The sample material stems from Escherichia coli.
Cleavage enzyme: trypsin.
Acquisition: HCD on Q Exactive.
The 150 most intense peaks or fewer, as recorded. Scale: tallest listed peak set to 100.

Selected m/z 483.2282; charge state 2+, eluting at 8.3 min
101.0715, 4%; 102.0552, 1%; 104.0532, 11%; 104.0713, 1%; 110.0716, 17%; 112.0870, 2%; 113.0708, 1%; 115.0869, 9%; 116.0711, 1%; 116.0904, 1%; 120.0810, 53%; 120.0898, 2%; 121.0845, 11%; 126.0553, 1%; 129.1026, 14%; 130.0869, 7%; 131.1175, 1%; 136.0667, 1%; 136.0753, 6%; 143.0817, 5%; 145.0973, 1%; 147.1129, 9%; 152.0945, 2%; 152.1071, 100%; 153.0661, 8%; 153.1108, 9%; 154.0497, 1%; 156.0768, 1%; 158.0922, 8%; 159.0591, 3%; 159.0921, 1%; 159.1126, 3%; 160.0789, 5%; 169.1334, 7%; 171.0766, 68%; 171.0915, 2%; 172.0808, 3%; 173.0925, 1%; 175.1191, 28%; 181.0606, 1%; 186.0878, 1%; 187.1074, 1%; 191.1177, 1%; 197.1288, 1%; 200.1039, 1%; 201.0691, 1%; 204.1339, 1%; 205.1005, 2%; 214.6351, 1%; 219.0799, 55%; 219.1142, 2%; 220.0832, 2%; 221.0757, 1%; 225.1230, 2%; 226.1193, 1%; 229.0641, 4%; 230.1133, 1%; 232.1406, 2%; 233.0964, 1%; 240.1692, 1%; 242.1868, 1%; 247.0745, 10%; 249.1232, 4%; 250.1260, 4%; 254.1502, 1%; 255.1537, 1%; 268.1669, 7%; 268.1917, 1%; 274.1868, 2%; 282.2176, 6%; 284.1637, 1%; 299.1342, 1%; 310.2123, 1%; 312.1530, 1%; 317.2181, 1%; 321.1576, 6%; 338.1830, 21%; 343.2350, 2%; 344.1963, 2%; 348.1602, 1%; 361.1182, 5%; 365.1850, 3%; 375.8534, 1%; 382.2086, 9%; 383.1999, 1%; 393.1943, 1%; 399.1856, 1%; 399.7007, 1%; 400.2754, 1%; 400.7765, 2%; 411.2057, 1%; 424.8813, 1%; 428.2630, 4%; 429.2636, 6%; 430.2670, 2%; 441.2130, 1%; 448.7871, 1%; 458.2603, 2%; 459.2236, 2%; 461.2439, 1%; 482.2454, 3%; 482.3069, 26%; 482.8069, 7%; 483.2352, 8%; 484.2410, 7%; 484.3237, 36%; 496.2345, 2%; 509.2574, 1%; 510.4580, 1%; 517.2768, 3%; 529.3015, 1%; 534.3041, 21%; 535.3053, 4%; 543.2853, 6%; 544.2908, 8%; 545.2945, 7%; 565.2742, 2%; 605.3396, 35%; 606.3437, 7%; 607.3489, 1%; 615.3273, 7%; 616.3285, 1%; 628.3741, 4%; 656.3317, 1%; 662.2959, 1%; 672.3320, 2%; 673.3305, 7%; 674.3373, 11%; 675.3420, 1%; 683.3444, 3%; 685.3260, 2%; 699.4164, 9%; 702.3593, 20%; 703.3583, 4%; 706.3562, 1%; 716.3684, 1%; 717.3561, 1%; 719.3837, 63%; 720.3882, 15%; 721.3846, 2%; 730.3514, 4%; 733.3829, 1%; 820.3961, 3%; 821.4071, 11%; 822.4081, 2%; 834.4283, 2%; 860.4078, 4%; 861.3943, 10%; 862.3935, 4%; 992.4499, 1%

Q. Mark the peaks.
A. 175.1191 y1 +R, 338.1830 y2 +Y, 534.3041 y3 +K[Crotonyl], 605.3396 y4 +A, 719.3837 y5 +N, 247.0745 b2 +DM, 361.1182 b3 +N, 158.0922 y1-NH3, 321.1576 y2-NH3, 517.2768 y3-NH3, 702.3593 y5-NH3, 229.0641 b2-H2O, 219.0799 a2, 382.2086 NAK[Crotonyl] internal, 104.0532 immonium M, 112.0870 immonium R-NH3, 136.0753 immonium Y, 220.0832 a2 isotope, 535.3053 y3 isotope, 606.3437 y4 isotope, 607.3489 y4 2nd isotope, 703.3583 y5-NH3 isotope, 720.3882 y5 isotope

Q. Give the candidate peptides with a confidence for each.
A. DMNAK[Crotonyl]YR
Reliability: confident

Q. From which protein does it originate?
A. L-serine dehydratase 1 (sdaA, P16095), residues 434 to 440 (shared; other genes: 1).

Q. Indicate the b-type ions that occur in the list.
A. b2 and b3.

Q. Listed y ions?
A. y1, y2, y3, y4 and y5.